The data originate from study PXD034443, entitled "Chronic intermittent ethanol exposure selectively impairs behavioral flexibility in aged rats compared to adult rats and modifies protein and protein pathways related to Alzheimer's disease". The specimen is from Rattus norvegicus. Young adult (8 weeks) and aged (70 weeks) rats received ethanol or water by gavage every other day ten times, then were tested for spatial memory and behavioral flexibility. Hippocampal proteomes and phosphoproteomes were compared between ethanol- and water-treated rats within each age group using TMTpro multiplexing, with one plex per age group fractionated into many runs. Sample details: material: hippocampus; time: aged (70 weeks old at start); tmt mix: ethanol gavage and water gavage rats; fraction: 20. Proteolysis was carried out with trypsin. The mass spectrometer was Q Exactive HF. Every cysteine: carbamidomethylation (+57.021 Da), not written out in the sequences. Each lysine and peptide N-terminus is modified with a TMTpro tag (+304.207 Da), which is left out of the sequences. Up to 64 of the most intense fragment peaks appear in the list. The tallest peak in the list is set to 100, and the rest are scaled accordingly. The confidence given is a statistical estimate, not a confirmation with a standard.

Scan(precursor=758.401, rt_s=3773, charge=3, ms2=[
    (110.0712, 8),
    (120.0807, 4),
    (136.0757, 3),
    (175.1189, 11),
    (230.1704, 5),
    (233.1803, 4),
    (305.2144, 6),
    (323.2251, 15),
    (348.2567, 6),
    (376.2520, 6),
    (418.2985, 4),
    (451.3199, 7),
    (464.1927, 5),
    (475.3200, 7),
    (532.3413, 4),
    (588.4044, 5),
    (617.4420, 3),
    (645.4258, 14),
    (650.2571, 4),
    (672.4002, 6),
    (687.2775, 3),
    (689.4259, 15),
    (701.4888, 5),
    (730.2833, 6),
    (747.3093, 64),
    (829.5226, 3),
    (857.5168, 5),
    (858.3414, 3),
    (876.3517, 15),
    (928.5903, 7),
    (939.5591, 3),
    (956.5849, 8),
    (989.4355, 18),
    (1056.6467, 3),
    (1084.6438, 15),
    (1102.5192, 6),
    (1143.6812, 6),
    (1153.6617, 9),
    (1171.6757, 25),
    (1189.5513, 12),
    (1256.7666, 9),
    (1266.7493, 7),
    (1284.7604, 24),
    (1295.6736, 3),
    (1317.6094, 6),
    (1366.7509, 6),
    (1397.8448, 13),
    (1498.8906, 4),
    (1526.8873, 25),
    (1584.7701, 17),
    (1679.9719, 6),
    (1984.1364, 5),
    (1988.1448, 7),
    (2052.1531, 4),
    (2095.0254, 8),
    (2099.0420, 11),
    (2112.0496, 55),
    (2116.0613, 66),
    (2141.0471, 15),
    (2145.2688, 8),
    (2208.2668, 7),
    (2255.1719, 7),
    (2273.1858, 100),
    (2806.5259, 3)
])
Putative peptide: LRDPAVQSLLEPGECER
P(correct): 0.99
Explained intensity: 60%
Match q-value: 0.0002
Protein's organism: Rattus norvegicus
Neutral mass: 2272.181 Da
Residues the ladder does not order: R2-D3, P4-A5, G13-E14, C15-E16
Identified fragments: y1 (175.1189), tag ion (305.2144), b1 (418.2985), y3 (464.1927), y5 (650.2571), b3-NH3 (672.4002), b3 (689.4259), y6-NH3 (730.2833), y6 (747.3093), a5 (829.5226), b5 (857.5168), y7-H2O (858.3414), y7 (876.3517), a6 (928.5903), b6-NH3 (939.5591), b6 (956.5849), y8 (989.4355), a7 (1056.6467), b7 (1084.6438), y9 (1102.5192), a8 (1143.6812), b8-H2O (1153.6617), b8 (1171.6757), y10 (1189.5513), a9 (1256.7666), b9-H2O (1266.7493), b9 (1284.7604), y11 (1317.6094), b10 (1397.8448), a11 (1498.8906), b11 (1526.8873), y14 (1584.7701), parent (2273.1858)